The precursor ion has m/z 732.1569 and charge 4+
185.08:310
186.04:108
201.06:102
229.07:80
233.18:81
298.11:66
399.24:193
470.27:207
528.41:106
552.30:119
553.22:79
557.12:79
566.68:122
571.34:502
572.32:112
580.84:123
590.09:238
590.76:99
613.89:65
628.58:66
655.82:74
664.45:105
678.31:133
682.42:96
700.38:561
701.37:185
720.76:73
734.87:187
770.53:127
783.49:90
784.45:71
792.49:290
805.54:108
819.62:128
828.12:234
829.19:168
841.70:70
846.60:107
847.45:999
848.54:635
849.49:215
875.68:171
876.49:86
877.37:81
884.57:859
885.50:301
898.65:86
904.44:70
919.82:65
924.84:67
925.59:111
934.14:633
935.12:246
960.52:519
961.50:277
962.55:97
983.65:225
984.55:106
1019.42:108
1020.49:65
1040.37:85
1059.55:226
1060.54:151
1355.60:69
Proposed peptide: R(+10.01)IK(+8.01)EDEDDK(+8.01)TVLDLAVVLFETATLR(+10.01)
Reliability: very high, 99%
Other candidates: none in contention
Modified residues: a heavy SILAC label on R1, a heavy SILAC label on K3, a heavy SILAC label on K9 and a heavy SILAC label on R25
Calculated mass: 2924.5944 Da
Precursor error: +1.4 ppm
Share of listed intensity explained: 69%
What each peak is:
185.08 y1
298.11 y2
399.24 y3
470.27 y4
571.34 y5
572.32 y5 13C
590.09 b15+++
678.31 b11++
682.42 y6-H2O
700.38 y6
701.37 y6 13C
734.87 b12++
783.49 b13-H2O++
792.49 b13++
819.62 b21+++
847.45 y7
848.54 y7 13C
875.68 b15-H2O++
884.57 b15++
904.44 b7
924.84 b16-H2O++
934.14 b16++
960.52 y8
961.50 y8 13C
983.65 b17++
1019.42 b8
1020.49 b8 13C
1040.37 b18++
1059.55 y9
1060.54 y9 13C
1355.60 b11

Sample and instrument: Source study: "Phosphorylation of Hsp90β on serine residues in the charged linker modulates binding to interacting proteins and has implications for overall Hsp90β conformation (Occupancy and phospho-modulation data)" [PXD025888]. The sample comes from Homo sapiens. Instrument = Orbitrap Fusion. Fragments were measured at unit resolution, so match them within 0.5 m/z.